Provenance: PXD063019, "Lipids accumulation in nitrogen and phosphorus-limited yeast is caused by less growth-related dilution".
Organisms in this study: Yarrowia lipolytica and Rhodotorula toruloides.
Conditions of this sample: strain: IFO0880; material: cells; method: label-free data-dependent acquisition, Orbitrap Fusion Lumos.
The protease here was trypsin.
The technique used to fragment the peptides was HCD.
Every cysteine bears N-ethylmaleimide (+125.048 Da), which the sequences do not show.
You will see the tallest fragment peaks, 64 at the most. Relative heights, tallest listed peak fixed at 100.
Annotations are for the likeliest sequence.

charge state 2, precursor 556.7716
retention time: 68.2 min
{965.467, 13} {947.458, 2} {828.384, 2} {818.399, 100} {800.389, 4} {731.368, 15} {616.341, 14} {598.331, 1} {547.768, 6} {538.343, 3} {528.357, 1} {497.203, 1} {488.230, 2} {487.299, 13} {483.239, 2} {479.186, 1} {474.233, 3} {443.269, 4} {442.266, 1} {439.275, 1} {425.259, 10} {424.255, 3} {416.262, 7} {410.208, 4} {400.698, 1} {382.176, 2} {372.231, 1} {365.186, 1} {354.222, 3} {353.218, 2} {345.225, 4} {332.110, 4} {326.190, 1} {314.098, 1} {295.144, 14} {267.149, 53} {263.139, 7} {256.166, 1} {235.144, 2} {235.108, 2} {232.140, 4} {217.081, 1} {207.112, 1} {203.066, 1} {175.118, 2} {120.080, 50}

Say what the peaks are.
{"120.080": "immonium F", "175.118": "y1", "203.066": "internal SD", "207.112": "internal FS-CO", "232.140": "y2", "235.108": "internal FS", "256.166": "internal AAL", "267.149": "a2", "295.144": "b2", "314.098": "internal SDE-H2O", "332.110": "internal SDE", "345.225": "y3", "382.176": "b3", "400.698": "y8-H2O^2", "416.262": "y4", "474.233": "y9-H2O^2", "483.239": "y9^2", "487.299": "y5", "497.203": "b4", "547.768": "p-H2O^2", "598.331": "y6-H2O", "616.341": "y6", "731.368": "y7", "800.389": "y8-H2O", "818.399": "y8", "947.458": "y9-H2O", "965.467": "y9"}

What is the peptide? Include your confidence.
{"FFSDEAALGR": "secure"}

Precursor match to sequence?
Theoretical m/z = 556.7722, thus error = -1.1 ppm.

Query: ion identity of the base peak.
Ion: y8. m/z: 818.399. Corresponds to the last 8 residues (SDEAALGR), charge 1+.